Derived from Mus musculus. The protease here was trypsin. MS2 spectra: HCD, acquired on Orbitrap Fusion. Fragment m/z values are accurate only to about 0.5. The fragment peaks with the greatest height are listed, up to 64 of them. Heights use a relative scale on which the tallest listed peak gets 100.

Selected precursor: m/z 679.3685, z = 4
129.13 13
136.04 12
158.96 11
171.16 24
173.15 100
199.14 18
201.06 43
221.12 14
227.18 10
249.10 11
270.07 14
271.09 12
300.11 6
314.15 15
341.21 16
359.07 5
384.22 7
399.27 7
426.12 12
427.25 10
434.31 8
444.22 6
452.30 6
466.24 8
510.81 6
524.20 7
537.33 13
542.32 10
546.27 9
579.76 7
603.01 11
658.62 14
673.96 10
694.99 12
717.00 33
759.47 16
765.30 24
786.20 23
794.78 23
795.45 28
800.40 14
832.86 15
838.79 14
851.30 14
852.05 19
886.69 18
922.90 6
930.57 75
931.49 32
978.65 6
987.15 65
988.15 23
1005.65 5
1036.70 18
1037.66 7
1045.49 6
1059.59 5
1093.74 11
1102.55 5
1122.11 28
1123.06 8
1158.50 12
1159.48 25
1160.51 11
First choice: SLSALGNVISALAEGTKTHVPYRDSK
Est. probability: 0.99
Mods: none
Precursor mass error: +1.8 ppm
Intensity explained: 49%
Backbone bonds with an ion: 12 of 25
Neutral mass: 2713.445 Da
Residues whose order the peaks leave open: S1-L2, S3-A4, S10-L12, G15-K17, T18-V20, P21-K26
Annotation: 129.13: y1-H2O, 136.04: imm(Y), 173.15: a2, 201.06: b2, 270.07: b3-H2O, 341.21: b4-H2O, 359.07: b4, 444.22: a5, 658.62: y18^3+, 694.99: y12^2+, 759.47: y13^2+, 765.30: y6, 786.20: y22^3+ or y14-H2O^2+, 794.78: y14^2+, 930.57: y17^2+, 987.15: y18^2+, 1036.70: y19^2+, 1093.74: y20^2+, 1102.55: y9, 1122.11: y21^2+